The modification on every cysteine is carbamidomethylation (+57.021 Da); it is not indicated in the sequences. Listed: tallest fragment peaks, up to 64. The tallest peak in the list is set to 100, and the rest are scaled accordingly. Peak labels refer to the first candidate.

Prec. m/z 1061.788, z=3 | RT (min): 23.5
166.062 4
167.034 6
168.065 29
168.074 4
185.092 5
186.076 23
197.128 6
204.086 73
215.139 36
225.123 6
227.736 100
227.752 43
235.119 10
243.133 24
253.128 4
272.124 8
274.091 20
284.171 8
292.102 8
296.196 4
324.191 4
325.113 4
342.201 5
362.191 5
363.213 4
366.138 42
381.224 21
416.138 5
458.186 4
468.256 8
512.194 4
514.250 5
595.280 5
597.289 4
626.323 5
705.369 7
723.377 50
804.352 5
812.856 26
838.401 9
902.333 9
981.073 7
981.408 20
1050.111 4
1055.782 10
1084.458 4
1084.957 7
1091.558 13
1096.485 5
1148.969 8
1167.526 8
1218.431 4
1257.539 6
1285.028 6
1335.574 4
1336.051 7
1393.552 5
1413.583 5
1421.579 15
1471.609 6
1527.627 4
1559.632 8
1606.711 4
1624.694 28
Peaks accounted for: 185.092 = PS internal | 215.139 = a2 | 225.123 = b2-H2O | 235.119 = PH internal | 243.133 = b2 | 272.124 = VGD internal | 284.171 = y2 | 324.191 = b3-H2O | 342.201 = b3 | 362.191 = y7++ | 363.213 = y3-H2O | 381.224 = y3 | 416.138 = EGDN internal | 458.186 = PSGSE internal | 468.256 = y4 | 514.250 = b5 | 597.289 = b6-H2O | 626.323 = y6 | 705.369 = y7-H2O | 723.377 = y7 | 812.856 = y16++ | 838.401 = y8 | 981.073 = y29+++ | 981.408 = y29+++ iso1 | 1055.782 = precursor-H2O+++ | 1084.458 = y21++ | 1084.957 = y21++ iso1 | 1096.485 = y10 | 1148.969 = y22++ | 1167.526 = y11 | 1285.028 = y25++ | 1413.583 = b14-H2O | 1421.579 = y28++ | 1559.632 = b15 | 1624.694 = y16
Interpretation: ELVGDTGSQEGDNEQPSGSEAEEDPSASPHK
Posterior probability: 99%
Modified residues: none | Calculated monoisotopic mass: 3182.3396 Da | Intensity explained: 46% | Neutral mass: 3182.342 Da

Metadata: The proteins were cleaved with trypsin. Fragmentation technique: HCD.